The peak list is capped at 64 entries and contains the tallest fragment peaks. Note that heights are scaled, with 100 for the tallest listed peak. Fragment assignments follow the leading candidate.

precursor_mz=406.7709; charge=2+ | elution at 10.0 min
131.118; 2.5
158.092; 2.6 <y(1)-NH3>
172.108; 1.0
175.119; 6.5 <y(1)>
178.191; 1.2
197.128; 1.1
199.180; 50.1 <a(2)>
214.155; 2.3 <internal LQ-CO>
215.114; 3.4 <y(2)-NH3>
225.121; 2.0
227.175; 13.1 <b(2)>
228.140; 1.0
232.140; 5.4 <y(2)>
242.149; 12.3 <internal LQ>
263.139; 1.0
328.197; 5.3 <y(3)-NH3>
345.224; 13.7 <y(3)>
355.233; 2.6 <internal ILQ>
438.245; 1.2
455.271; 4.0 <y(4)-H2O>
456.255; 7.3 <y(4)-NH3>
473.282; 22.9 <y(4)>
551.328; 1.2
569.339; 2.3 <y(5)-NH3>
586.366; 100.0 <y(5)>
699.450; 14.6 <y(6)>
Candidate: LILQIGR (prob. 0.85) or IILQLGR (prob. 0.15)
Mods: none
Calculated mass: 811.5280 Da
Precursor error: -0.9 ppm
Matched intensity: 96%
Bond coverage: 6 of 6
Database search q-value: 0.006
Residues whose order the peaks leave open: none

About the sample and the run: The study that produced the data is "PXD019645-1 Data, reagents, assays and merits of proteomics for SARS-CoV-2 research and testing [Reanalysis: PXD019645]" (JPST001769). Digest: trypsin. Instrument: Orbitrap Fusion Lumos.